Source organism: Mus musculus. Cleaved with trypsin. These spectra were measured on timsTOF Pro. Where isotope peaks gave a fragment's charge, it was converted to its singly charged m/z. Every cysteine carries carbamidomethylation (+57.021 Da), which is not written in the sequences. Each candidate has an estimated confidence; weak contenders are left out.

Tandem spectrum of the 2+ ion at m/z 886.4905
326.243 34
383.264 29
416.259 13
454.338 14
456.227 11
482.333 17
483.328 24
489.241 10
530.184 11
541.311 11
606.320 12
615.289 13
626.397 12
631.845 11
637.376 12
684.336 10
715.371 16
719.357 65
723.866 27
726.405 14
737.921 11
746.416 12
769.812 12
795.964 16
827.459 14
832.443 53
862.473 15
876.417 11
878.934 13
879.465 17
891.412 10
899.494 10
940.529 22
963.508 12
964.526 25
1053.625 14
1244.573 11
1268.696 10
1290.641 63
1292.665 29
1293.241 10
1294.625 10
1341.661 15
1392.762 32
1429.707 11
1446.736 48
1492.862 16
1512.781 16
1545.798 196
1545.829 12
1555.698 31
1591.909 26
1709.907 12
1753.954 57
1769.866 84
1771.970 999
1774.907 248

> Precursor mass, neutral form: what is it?
M = (m/z − 1.00728) × 2 = 1770.966 Da.

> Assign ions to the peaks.
719.357 = y6, 832.443 = y7 +L, 1290.641 = y10 +DEK(hib), 1446.736 = y12 +GV, 723.866 = y12²⁺, 1545.798 = y13 +V, 326.243 = b3 +LLV, 383.264 = b4 +G, 482.333 = b5 +V, 726.405 = b7 +DE, 940.529 = b8 +K(hib), 1053.625 = b9 +L, 1268.696 = b11 +NT, 1512.781 = b13 +ED, 1429.707 = y12-NH3, 454.338 = a5, 1771.970 = prec

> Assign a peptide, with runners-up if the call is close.
LLVGVDEK(hib)LNTEDIK
Estimated confidence: 0.90

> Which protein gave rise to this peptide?
ATP-citrate synthase (Acly, Q91V92), residues 152 to 166.

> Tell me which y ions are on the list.
y6, y7, y10, y12 and y13.